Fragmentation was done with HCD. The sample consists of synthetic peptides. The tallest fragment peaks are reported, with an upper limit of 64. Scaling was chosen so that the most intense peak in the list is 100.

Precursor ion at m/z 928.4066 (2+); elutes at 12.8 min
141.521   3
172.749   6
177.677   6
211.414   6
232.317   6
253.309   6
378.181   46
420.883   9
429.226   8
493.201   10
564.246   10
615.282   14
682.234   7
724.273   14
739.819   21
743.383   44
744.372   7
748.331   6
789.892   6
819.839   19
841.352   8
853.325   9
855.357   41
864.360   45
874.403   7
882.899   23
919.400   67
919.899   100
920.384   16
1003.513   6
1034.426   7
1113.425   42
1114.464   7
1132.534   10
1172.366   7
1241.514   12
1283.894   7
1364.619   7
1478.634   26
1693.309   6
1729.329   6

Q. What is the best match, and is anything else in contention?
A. RGSGAGEKPYEC[+57.0215]ADC[+57.0215]AK
Confidence in the match: 0.99

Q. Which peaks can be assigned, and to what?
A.
378.181  y3+
429.226  b5+
493.201  y4+
564.246  y5+
615.282  b7+
724.273  y6+
739.819  b14++
743.383  b8+
819.839  b15++
841.352  y16-H2O++
853.325  y7+
855.357  b16++
919.400  parent-H2O++
919.899  parent-NH3++
1003.513  b10+
1113.425  y9+
1132.534  b11+
1241.514  y10+
1478.634  b14+

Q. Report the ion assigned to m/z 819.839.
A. mz=819.839; ion=b15++; description=the first 15 residues (RGSGAGEKPYECADC), charge 2+